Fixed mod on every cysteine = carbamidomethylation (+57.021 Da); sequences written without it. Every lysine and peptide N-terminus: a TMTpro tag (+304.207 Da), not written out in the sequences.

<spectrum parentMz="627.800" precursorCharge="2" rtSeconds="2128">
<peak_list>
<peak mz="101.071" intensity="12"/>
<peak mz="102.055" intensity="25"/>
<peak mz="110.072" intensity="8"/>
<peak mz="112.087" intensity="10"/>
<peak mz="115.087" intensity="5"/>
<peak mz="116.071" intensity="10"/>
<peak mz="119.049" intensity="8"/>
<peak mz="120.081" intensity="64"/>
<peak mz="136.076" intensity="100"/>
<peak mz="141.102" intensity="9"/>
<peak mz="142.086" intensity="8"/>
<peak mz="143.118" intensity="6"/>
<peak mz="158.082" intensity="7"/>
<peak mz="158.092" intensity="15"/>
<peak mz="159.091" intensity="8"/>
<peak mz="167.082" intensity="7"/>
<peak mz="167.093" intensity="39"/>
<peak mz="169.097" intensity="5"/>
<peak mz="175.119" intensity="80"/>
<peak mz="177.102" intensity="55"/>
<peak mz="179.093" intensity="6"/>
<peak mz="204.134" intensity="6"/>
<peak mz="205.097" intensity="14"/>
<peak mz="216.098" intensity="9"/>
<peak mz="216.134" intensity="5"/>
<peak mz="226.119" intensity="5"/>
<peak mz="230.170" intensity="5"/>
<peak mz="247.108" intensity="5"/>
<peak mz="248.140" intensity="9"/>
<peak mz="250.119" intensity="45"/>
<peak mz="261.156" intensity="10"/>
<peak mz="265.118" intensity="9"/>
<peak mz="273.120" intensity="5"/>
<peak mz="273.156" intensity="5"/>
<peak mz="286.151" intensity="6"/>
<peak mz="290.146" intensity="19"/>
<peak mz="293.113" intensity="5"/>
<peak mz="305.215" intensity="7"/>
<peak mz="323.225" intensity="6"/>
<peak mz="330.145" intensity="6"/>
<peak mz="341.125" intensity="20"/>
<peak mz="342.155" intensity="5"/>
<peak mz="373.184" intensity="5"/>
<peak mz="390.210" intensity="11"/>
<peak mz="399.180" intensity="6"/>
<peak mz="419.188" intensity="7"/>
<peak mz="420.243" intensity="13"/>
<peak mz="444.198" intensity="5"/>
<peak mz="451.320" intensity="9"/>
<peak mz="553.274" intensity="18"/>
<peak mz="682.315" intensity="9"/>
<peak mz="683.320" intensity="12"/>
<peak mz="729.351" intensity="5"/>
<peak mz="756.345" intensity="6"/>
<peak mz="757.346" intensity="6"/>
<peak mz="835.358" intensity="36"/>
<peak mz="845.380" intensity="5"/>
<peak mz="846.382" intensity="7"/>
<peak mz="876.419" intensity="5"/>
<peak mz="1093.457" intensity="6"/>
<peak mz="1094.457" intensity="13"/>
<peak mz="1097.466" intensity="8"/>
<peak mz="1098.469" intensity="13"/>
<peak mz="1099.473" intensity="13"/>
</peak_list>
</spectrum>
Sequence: DWTEEDR
Confidence: probable
Modified residues: only the fixed ones; Elemental formula: C47[13C]7H80N12[15N]2O20; Monoisotopic mass: 1253.5849 Da; Matched intensity: 25%; Backbone bonds with an ion: 4 of 6; Source protein: MICAL-like protein 1 (MICALL1, Q8N3F8); Protein positions: 772-778; Measured neutral mass: 1253.585 Da
Peak annotations:
| m/z | ion |
|---|---|
| 102.055 | E immonium |
| 112.087 | R-NH3 immonium |
| 158.092 | y1-NH3 |
| 159.091 | W immonium |
| 175.119 | y1 |
| 273.120 | y2-NH3 |
| 290.146 | y2 |
| 305.215 | intact tag |
| 419.188 | y3 |
| 420.243 | b1 |
| 835.358 | y6 |

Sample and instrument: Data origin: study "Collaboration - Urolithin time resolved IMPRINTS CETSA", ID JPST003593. The sample was prepared from Homo sapiens. Experimental condition: strain: HEK293; material: cells; fraction: 18. enzyme=trypsin. Mass spectrometer Q Exactive, fragmentation HCD.